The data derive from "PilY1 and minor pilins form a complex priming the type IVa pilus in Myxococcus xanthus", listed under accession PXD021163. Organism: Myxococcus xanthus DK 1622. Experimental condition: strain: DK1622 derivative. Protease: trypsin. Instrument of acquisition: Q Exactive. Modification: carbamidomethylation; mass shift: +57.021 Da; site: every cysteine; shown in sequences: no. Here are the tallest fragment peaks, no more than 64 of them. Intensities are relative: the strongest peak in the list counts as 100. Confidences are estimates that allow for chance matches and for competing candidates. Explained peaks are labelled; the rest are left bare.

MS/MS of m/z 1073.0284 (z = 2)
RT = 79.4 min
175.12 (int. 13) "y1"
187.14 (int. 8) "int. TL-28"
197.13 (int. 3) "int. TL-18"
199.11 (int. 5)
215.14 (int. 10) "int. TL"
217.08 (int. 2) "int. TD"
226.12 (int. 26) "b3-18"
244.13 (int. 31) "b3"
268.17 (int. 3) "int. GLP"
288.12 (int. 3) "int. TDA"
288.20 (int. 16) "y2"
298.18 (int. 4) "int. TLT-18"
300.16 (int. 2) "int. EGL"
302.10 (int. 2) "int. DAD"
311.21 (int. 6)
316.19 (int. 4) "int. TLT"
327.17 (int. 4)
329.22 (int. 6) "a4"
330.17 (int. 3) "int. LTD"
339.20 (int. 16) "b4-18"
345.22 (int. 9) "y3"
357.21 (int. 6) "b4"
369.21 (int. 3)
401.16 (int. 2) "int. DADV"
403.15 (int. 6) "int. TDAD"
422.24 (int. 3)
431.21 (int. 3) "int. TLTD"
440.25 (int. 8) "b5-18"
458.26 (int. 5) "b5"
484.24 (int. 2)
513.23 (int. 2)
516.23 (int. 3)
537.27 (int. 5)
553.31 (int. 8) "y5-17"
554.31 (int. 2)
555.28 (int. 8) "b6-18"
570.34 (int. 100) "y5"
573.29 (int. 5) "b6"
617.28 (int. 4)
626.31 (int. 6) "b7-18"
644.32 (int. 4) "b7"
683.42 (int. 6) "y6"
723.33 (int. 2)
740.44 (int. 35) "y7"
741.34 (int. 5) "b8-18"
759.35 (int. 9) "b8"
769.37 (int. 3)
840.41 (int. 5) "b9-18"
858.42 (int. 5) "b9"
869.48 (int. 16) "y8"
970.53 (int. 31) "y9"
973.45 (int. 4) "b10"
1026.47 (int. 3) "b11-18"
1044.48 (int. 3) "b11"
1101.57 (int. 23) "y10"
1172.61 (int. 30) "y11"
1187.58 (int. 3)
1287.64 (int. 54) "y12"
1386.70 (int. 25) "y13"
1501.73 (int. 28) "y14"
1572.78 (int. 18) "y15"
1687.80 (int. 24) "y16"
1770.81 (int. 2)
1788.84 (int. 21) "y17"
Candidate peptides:
* AATLTDADVDAMTEGLPQGLR [99%]
Mods: none; Elemental formula: C89H149N25O34S; Theoretical neutral mass: 2144.0419 Da; Error: +0.1 ppm; Intensity explained: 93%; Bonds covered: 17 of 20; Organism: Myxococcus xanthus; Residues the ladder does not order: A1-T3, P17-Q18